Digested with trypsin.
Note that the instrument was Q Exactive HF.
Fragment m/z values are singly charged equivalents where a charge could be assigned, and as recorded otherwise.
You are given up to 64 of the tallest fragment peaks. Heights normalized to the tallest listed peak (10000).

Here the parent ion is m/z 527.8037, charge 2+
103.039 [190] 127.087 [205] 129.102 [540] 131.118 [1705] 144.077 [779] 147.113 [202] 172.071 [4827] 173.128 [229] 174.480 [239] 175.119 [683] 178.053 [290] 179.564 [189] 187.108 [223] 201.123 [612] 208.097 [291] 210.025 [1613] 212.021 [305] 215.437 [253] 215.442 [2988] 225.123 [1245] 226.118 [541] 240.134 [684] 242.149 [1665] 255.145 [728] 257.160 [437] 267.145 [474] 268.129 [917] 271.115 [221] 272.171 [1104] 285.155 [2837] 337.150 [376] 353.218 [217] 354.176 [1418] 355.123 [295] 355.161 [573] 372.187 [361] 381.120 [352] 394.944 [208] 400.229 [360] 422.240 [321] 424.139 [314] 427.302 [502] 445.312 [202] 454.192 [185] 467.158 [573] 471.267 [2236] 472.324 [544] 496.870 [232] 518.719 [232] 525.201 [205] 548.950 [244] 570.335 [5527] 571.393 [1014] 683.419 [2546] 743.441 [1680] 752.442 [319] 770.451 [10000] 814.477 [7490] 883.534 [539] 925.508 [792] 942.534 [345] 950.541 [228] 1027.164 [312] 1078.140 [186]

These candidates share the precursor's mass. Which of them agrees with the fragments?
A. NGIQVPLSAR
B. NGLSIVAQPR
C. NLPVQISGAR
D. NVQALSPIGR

B, namely NGLSIVAQPR.

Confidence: 99%
Identified fragments:
144.077: a2
172.071: b2
173.128: internal-LS-CO
175.119: y1
201.123: internal-LS
226.118: internal-QP
255.145: y2-NH3
257.160: a3
267.145: b3-H2O
268.129: b3-NH3
272.171: y2
285.155: b3
354.176: b4-H2O
355.161: b4-NH3
372.187: b4
400.229: y3
471.267: y4
570.335: y5
683.419: y6
752.442: y7-H2O
770.451: y7
883.534: y8